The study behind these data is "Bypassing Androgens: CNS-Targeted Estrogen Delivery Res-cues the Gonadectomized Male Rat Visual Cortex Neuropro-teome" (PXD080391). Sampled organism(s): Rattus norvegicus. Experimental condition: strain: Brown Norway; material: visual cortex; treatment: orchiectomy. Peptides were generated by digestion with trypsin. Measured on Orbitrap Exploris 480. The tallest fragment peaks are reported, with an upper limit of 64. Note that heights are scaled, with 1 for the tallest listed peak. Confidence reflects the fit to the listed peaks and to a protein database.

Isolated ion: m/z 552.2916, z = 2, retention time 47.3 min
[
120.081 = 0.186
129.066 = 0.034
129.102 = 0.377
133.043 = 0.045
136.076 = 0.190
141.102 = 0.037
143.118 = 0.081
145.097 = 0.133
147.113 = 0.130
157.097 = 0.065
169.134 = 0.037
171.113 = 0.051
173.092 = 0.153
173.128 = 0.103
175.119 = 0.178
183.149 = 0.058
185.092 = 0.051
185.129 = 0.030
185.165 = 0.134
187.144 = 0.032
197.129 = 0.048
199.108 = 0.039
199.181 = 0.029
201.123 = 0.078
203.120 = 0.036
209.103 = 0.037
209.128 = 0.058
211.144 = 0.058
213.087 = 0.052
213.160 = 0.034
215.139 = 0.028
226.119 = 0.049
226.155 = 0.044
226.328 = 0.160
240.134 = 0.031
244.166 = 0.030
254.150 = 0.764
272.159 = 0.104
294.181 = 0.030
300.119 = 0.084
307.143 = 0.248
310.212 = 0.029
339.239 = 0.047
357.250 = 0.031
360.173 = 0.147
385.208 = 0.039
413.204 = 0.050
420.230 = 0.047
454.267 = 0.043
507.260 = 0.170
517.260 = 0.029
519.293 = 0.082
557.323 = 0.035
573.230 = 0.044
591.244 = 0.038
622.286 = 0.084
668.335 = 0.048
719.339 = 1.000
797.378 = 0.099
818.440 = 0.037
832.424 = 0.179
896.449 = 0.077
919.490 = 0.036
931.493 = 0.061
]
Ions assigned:
mz,ion
129.102,y1-H2O+
133.043,immonium C(cam)
145.097,a2+
147.113,y1+
173.092,b2+
173.128,internal TV-CO
183.149,internal IP-CO
185.092,internal PD-CO
185.165,internal VI-CO
201.123,internal TV
211.144,internal IP
213.087,internal PD
213.160,internal VI
244.166,a3+
254.150,b3-H2O+
272.159,b3+
300.119,internal PDS
307.143,y2+
310.212,internal VIP
360.173,y6++
413.204,internal IPDS
420.230,y3+
507.260,y4+
573.230,internal PDSLC[Carbamidomethyl]
622.286,y5+
719.339,y6+
832.424,y7+
931.493,y8+
Interpretation: ATVIPDSLC[Carbamidomethyl]K
ID confidence: high, 99%
PTMs: carbamidomethylation on C9
Molecular formula: C47H82N12O16S
Precursor mass error: -0.5 ppm
Backbone bonds with an ion: 8 of 9
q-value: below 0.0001
Residues whose order the peaks leave open: A1-T2